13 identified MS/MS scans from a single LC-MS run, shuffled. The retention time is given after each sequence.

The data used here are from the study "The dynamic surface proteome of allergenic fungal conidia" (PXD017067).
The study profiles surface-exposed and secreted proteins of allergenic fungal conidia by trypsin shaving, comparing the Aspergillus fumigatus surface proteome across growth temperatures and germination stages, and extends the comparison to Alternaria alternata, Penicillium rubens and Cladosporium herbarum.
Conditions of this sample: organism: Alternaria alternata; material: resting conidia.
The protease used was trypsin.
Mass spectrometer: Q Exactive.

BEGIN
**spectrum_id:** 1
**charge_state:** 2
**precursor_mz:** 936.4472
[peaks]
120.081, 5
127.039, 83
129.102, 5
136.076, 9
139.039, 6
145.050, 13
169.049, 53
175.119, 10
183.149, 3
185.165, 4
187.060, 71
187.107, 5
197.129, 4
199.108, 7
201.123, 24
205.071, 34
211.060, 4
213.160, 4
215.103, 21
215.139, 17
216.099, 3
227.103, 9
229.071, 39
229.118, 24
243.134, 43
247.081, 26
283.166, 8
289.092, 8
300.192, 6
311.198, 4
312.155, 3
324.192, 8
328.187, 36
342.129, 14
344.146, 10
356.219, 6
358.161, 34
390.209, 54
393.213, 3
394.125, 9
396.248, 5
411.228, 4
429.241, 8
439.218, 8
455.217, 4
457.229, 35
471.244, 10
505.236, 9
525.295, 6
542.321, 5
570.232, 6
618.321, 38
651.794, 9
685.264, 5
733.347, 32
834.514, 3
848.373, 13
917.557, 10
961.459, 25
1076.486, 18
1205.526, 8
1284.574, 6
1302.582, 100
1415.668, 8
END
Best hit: VDIELPEDLDDLDSQR (very high, 99%)
Peak annotations: [(1302.582, "y11"), (390.209, "y3"), (618.321, "y5"), (328.187, "b3"), (457.229, "b4"), (358.161, "int DIE"), (733.347, "y6"), (961.459, "y8"), (215.103, "b2"), (1076.486, "y9"), (342.129, "int PED"), (848.373, "y7"), (175.119, "y1"), (471.244, "int DIEL"), (344.146, "int DLD"), (651.794, "y11(2+)"), (505.236, "y4"), (439.218, "b4-18"), (1205.526, "y10"), (1415.668, "y12"), (300.192, "a3"), (356.219, "int IEL"), (1284.574, "y11-18"), (187.107, "a2"), (685.264, "int PEDLDD"), (455.217, "int LPED")]
Retention time: 46.1 min

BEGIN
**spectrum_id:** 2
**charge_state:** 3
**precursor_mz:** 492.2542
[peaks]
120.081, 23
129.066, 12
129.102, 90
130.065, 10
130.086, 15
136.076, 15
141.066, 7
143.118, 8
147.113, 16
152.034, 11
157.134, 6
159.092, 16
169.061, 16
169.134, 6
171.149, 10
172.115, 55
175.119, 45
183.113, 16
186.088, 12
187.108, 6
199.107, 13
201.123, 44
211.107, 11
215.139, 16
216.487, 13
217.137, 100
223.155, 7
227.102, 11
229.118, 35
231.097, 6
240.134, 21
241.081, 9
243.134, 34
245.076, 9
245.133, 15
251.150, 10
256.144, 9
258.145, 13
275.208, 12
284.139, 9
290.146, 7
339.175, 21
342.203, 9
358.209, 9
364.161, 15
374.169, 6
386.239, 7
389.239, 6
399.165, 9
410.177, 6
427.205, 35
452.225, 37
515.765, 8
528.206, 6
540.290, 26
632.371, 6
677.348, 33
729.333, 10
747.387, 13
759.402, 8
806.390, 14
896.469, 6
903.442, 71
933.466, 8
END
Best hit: MLEVVPEHIHDR (very high, 99%)
Peak annotations: [(217.137, "a2"), (903.442, "y7"), (175.119, "y1"), (452.225, "y7(2+)"), (427.205, "y3"), (677.348, "y5"), (540.290, "y4"), (339.175, "y5(2+)"), (364.161, "int PEH"), (245.133, "b2"), (806.390, "y6"), (729.333, "int PEHIHD"), (342.203, "int LEV"), (290.146, "y2"), (410.177, "y3-17")]
Retention time: 22.0 min

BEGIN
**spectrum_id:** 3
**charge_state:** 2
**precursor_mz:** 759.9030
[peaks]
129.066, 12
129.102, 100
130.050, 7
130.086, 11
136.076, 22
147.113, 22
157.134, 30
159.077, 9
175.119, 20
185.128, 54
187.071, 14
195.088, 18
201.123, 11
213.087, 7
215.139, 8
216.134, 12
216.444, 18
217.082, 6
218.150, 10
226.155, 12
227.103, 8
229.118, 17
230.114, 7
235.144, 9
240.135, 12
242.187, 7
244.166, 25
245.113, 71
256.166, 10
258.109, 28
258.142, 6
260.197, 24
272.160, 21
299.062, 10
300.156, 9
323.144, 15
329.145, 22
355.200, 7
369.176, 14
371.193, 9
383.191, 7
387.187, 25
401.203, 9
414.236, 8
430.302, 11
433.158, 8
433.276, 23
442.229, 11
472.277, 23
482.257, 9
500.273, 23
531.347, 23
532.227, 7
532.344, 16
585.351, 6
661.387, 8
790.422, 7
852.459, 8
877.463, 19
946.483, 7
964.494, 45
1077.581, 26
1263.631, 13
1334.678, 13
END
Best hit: IAAGEISSEEVSKAK (very high, 99%)
Peak annotations: [(129.102, "y1-18"), (185.128, "b2"), (964.494, "y9"), (157.134, "a2"), (258.109, "int AGE"), (1077.581, "y10"), (387.187, "int GEIS"), (433.276, "y4"), (329.145, "int AAGE"), (147.113, "y1"), (877.463, "y8"), (532.344, "y5"), (1334.678, "y13"), (1263.631, "y12"), (442.229, "b5"), (201.123, "y2-17"), (130.086, "y1-17"), (256.166, "b3"), (218.150, "y2"), (300.156, "int GEI"), (371.193, "int AGEI"), (414.236, "a5"), (433.158, "int SSEE"), (661.387, "y6"), (790.422, "y7"), (946.483, "y9-18")]
Retention time: 18.2 min

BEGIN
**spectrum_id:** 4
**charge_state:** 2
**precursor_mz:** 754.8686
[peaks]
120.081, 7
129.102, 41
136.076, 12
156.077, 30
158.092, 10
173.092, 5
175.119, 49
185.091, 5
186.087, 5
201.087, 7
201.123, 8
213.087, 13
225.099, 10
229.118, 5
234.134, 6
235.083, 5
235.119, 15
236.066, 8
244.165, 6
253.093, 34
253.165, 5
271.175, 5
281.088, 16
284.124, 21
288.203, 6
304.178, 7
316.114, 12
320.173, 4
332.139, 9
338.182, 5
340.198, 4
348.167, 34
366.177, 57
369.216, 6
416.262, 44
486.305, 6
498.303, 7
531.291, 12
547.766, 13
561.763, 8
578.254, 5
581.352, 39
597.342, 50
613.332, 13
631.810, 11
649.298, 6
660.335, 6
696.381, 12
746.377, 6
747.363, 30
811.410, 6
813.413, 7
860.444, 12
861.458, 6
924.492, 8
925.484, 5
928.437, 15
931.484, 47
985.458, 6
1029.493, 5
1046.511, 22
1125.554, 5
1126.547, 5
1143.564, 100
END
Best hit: IDHPDAISEDQLR (very high, 99%)
Peak annotations: [(1143.564, "y10"), (366.177, "b3"), (175.119, "y1"), (931.484, "y8"), (416.262, "y3"), (348.167, "b3-18"), (253.093, "int DH"), (747.363, "y6"), (1046.511, "y9"), (284.124, "int PDA"), (235.119, "int HP"), (213.087, "int PD"), (531.291, "y4"), (860.444, "y7"), (631.810, "y11-18(2+)"), (225.099, "int DH-28"), (158.092, "y1-17"), (201.123, "a2"), (288.203, "y2"), (649.298, "b6"), (660.335, "y5"), (1029.493, "y9-17"), (1126.547, "y10-17"), (185.091, "int PD-28"), (338.182, "a3"), (229.118, "b2"), (1125.554, "y10-18"), (578.254, "b5"), (271.175, "y2-17")]
Retention time: 21.6 min

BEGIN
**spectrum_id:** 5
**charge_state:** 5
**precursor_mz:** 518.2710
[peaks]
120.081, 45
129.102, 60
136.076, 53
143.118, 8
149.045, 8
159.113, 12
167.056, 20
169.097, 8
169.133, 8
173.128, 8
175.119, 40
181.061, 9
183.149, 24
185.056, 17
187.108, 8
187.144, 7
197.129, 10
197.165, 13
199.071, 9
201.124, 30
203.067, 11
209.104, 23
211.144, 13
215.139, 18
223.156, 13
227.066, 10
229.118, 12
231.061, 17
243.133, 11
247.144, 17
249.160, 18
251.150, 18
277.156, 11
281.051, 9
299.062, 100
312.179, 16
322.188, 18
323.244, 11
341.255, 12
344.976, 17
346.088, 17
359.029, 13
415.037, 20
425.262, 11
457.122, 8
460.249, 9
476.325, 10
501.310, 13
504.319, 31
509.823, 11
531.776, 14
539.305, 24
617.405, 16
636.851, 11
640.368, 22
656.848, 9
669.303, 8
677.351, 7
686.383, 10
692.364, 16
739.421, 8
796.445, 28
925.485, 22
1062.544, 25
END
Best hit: KVLYLEDDDIAHIHEGSLNIHR (very high, 99%)
Peak annotations: [(136.076, "immonium Y"), (175.119, "y1"), (504.319, "b4"), (796.445, "y7"), (1062.544, "y9"), (539.305, "y4"), (925.485, "y8"), (322.188, "int IAH"), (247.144, "y6(3+)"), (346.088, "int DDD"), (312.179, "y2"), (617.405, "b5"), (692.364, "y12(2+)"), (531.776, "y9(2+)"), (211.144, "b2-17"), (341.255, "b3"), (425.262, "y3"), (323.244, "b3-18"), (476.325, "a4"), (656.848, "y11(2+)"), (739.421, "y6")]
Retention time: 32.2 min

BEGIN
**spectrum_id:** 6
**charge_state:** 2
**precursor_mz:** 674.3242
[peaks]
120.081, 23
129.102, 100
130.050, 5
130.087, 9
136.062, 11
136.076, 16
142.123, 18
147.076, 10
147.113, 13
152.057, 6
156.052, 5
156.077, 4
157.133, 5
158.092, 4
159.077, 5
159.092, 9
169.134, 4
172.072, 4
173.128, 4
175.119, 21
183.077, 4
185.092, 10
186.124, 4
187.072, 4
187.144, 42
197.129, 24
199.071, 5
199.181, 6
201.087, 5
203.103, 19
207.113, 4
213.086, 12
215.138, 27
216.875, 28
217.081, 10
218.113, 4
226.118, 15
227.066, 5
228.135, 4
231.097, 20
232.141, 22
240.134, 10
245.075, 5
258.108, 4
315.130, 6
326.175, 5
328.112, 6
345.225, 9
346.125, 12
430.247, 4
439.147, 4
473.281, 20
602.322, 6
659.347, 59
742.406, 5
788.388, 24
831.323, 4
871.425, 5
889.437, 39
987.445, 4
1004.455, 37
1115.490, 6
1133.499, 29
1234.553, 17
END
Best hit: ITEDTEGEQIGR (very high, 99%)
Peak annotations: [(659.347, "y6"), (187.144, "a2"), (889.437, "y8"), (1004.455, "y9"), (1133.499, "y10"), (215.138, "b2"), (197.129, "b2-18"), (788.388, "y7"), (232.141, "y2"), (175.119, "y1"), (231.097, "int TE"), (473.281, "y4"), (203.103, "int TE-28"), (1234.553, "y11"), (346.125, "int TED"), (213.086, "int TE-18"), (217.081, "int DT"), (345.225, "y3"), (315.130, "int GEQ"), (328.112, "int TED-18"), (602.322, "y5"), (1115.490, "y10-18"), (227.066, "int ED-18"), (245.075, "int ED"), (159.077, "int EG-28"), (199.071, "int DT-18"), (871.425, "y8-18"), (987.445, "y9-17"), (158.092, "y1-17"), (187.072, "int EG"), (258.108, "int EQ")]
Retention time: 16.8 min

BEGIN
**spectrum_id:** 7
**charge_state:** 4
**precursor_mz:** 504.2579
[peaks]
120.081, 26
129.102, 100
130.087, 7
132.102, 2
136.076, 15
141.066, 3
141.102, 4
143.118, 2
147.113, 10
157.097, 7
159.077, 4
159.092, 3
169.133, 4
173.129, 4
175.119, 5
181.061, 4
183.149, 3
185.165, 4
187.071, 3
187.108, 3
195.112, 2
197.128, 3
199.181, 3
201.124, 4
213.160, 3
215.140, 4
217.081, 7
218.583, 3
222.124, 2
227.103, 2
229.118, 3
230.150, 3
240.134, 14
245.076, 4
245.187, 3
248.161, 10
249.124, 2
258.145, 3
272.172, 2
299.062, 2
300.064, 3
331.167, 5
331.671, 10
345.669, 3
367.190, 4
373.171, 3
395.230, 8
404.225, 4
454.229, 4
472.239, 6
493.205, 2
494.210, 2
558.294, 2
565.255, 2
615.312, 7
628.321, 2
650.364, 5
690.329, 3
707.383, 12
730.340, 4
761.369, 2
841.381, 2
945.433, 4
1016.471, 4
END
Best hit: GVDEKVIEKASQDGYFTK (very high, 99%)
Peak annotations: [(129.102, "a2"), (120.081, "immonium F"), (136.076, "immonium Y"), (240.134, "int EK-18"), (248.161, "y2"), (147.113, "y1"), (395.230, "y3"), (157.097, "b2"), (130.087, "y1-17"), (217.081, "int DE-28"), (615.312, "y5"), (472.239, "int VDEK"), (185.165, "int VI-28"), (730.340, "y6"), (945.433, "y8"), (159.077, "int AS"), (245.076, "int DE"), (1016.471, "y9"), (373.171, "int DEK"), (141.066, "int AS-18"), (230.150, "y2-18"), (258.145, "int EK"), (213.160, "int VI"), (249.124, "int FT"), (841.381, "y7-17"), (558.294, "y4")]
Retention time: 27.6 min

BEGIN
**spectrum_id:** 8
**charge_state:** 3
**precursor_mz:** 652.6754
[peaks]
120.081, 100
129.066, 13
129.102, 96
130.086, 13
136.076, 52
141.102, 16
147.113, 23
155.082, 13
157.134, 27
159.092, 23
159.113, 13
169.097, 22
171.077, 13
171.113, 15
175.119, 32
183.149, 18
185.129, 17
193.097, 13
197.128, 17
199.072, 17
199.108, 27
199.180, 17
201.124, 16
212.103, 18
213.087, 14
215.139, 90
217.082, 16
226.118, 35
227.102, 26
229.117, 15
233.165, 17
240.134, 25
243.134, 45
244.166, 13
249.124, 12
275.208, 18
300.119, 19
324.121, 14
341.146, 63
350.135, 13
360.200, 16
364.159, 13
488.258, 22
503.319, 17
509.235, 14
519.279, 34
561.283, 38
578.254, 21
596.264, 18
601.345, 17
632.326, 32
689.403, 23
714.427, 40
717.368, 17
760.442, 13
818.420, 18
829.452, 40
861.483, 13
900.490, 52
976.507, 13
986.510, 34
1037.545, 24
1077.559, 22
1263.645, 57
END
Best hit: IAPQDPASVTDTAWVEKK (very high, 99%)
Peak annotations: [(129.102, "y1-18"), (157.134, "a2"), (147.113, "y1"), (159.092, "immonium W"), (689.403, "y5"), (1077.559, "y9"), (275.208, "y2"), (185.129, "b2"), (503.319, "y4"), (976.507, "y8"), (130.086, "y1-17"), (760.442, "y6"), (861.483, "y7")]
Probably co-isolated: IESDFTPEHADLIQGQR, charge 3, m/z 652.65; its peaks: y1 175.119, b2 243.134, y3 360.200, y4 488.258, y5 601.345, y6 714.427, y7 829.452, y8 900.490, y9 1037.545, y11 1263.645
Retention time: 31.8 min

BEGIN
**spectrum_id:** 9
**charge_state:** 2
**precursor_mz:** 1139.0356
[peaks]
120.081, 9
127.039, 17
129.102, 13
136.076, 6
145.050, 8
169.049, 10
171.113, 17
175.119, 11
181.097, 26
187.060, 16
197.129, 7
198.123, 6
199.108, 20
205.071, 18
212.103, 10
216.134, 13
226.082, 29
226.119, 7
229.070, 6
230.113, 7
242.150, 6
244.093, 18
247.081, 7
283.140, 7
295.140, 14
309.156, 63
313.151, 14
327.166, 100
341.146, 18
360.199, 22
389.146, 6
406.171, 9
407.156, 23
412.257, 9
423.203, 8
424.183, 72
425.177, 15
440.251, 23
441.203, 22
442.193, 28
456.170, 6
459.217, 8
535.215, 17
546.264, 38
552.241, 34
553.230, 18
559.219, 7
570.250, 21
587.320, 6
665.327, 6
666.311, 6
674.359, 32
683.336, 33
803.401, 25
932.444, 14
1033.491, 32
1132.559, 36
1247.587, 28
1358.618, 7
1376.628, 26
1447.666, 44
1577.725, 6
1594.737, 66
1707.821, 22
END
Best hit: (ac)-SNPTQIFAEDVTEEKGENAR (very high, 99%)
Peak annotations: [(327.166, "int PTQ"), (424.183, "b4-18"), (1594.737, "y14"), (309.156, "int PTQ-18"), (1447.666, "y13"), (546.264, "y5"), (1132.559, "y10"), (552.241, "b5-18"), (683.336, "b6"), (674.359, "y6"), (1033.491, "y9"), (226.082, "b2-18"), (1247.587, "y11"), (442.193, "b4"), (181.097, "int PT-18"), (1376.628, "y12"), (803.401, "y7"), (440.251, "int PTQI"), (1707.821, "y15"), (360.199, "y3"), (570.250, "b5"), (199.108, "int PT"), (553.230, "b5-17"), (244.093, "b2"), (341.146, "b3"), (171.113, "int PT-28"), (932.444, "y8"), (313.151, "a3"), (175.119, "y1"), (212.103, "int NP"), (120.081, "immonium F"), (230.113, "int TQ"), (1358.618, "y12-18"), (666.311, "b6-17"), (242.150, "int QI"), (665.327, "b6-18"), (587.320, "int PTQIF")]
Retention time: 40.2 min

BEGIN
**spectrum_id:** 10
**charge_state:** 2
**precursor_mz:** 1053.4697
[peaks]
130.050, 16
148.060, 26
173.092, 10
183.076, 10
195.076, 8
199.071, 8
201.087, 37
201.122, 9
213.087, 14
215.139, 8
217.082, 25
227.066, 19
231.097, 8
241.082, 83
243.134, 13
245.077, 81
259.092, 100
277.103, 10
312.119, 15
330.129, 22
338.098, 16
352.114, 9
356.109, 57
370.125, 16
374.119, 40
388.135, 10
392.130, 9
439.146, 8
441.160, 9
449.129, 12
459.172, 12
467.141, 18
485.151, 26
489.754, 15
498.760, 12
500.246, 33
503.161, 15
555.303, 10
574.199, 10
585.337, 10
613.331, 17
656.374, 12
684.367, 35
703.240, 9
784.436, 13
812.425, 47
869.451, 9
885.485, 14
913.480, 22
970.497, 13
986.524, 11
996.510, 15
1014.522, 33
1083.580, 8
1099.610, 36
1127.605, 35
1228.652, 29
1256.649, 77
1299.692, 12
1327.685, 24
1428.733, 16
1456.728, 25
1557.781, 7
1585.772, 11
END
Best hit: DLDRIAQTTLEAEEEDEE (very high, 99%)
Peak annotations: [(259.092, "y2-18"), (245.077, "int ED"), (1256.649, "b11"), (812.425, "b7"), (374.119, "y3-18"), (201.087, "int EA"), (1099.610, "a10"), (684.367, "b6"), (1127.605, "b10"), (500.246, "b4"), (1014.522, "b9"), (1228.652, "a11"), (148.060, "y1"), (1456.728, "b13"), (217.082, "int ED-28"), (1327.685, "b12"), (330.129, "int EAE"), (913.480, "b8"), (227.066, "int ED-18"), (613.331, "b5"), (370.125, "int EEE-18"), (130.050, "y1-18"), (1428.733, "a13"), (503.161, "y4-18"), (312.119, "int EAE-18"), (996.510, "b9-18"), (885.485, "a8"), (784.436, "a7"), (243.134, "int LE"), (656.374, "a6"), (1299.692, "a12"), (459.172, "int EAEE"), (498.760, "b9-18(2+)"), (986.524, "a9"), (1585.772, "b14"), (173.092, "int EA-28"), (555.303, "b10-18(2+)"), (277.103, "y2"), (585.337, "a5"), (183.076, "int EA-18"), (388.135, "int EEE"), (201.122, "a2"), (392.130, "y3"), (215.139, "int TL"), (1557.781, "a14")]
Retention time: 42.5 min

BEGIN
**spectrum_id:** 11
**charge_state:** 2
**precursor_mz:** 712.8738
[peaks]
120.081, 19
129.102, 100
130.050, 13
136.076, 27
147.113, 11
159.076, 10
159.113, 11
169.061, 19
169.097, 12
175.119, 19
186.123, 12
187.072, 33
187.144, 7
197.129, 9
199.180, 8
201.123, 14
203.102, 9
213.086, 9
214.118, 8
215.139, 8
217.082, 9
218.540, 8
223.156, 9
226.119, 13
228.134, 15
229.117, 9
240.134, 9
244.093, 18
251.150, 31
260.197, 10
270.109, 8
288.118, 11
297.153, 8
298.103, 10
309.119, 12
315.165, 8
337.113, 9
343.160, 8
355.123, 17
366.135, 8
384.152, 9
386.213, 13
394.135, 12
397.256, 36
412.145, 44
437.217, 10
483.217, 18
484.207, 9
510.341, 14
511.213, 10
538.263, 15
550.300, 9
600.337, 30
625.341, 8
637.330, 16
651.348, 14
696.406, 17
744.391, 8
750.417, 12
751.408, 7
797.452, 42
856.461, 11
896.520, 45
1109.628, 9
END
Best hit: EGEGGVVTGEIHLK (very high, 99%)
Peak annotations: [(129.102, "y1-18"), (896.520, "y8"), (412.145, "b5-18"), (797.452, "y7"), (397.256, "y3"), (187.072, "b2"), (169.061, "b2-18"), (244.093, "int GEG"), (696.406, "y6"), (355.123, "b4-18"), (510.341, "y4"), (147.113, "y1"), (288.118, "a3"), (159.076, "a2"), (437.217, "int GEIH"), (260.197, "y2"), (298.103, "b3-18"), (511.213, "b6-18"), (1109.628, "y11"), (214.118, "int GGV"), (343.160, "int EGGV")]
Retention time: 24.7 min

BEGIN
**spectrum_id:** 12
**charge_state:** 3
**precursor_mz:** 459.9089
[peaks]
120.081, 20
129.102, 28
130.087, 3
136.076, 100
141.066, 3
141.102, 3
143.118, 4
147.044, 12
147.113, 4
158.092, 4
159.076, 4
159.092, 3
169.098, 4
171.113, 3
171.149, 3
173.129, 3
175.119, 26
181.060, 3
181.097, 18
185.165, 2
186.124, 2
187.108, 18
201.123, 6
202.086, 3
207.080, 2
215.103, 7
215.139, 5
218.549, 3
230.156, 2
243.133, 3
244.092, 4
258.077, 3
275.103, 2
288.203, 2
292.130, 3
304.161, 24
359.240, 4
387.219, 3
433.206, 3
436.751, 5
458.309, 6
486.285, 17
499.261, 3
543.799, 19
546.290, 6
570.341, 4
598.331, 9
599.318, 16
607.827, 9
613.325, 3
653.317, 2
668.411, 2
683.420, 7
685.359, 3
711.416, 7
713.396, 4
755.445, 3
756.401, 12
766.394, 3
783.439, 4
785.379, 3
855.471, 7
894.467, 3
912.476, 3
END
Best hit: YQDVVARLEER (very high, 99%)
Peak annotations: [(136.076, "immonium Y"), (175.119, "y1"), (304.161, "y2"), (543.799, "y9(2+)"), (187.108, "int DV-28"), (486.285, "y8(2+)"), (599.318, "y10-17(2+)"), (756.401, "y6-17"), (607.827, "y10(2+)"), (855.471, "y7-17"), (215.103, "int DV"), (546.290, "y4"), (215.139, "int LE-28"), (436.751, "y7(2+)"), (143.118, "int VA-28"), (158.092, "y1-17"), (244.092, "int QD"), (685.359, "y5-17"), (387.219, "y6(2+)"), (433.206, "y3"), (243.133, "int LE"), (171.113, "int VA"), (292.130, "b2"), (275.103, "b2-17")]
Retention time: 24.7 min

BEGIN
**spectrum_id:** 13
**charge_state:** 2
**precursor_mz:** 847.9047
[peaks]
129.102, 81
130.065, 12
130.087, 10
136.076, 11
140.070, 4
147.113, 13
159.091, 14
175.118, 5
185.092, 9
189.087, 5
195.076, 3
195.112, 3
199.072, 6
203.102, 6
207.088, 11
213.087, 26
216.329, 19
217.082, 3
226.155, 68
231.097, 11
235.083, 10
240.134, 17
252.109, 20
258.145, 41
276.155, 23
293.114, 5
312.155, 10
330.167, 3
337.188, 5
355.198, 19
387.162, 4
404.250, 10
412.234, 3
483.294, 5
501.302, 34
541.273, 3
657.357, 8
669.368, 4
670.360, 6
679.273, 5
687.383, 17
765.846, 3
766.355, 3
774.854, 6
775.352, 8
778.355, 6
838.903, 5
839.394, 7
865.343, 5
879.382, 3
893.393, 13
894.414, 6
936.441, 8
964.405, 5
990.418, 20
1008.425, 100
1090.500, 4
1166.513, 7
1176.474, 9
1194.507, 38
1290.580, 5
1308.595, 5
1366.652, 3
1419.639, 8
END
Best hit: ETVYERDDWPKEK (very high, 99%)
Peak annotations: [(1008.425, "b8"), (129.102, "y1-18"), (226.155, "int PK"), (258.145, "y2-18"), (1194.507, "b9"), (501.302, "y4"), (213.087, "b2-18"), (276.155, "y2"), (990.418, "b8-18"), (355.198, "int PKE"), (687.383, "y5"), (159.091, "immonium W"), (147.113, "y1"), (893.393, "b7"), (136.076, "immonium Y"), (231.097, "b2"), (312.155, "b3-18"), (130.087, "y1-17"), (404.250, "y3"), (775.352, "b12(2+) iso1"), (839.394, "p-17(2+)"), (1166.513, "a9"), (774.854, "b12(2+)"), (203.102, "a2"), (670.360, "y5-17"), (483.294, "y4-18"), (293.114, "int YE"), (838.903, "p-18(2+)"), (337.188, "int PKE-18"), (669.368, "y5-18"), (387.162, "int RDD"), (541.273, "int WPKE"), (765.846, "b12-18(2+)"), (330.167, "b3"), (412.234, "int WPK")]
Retention time: 17.7 min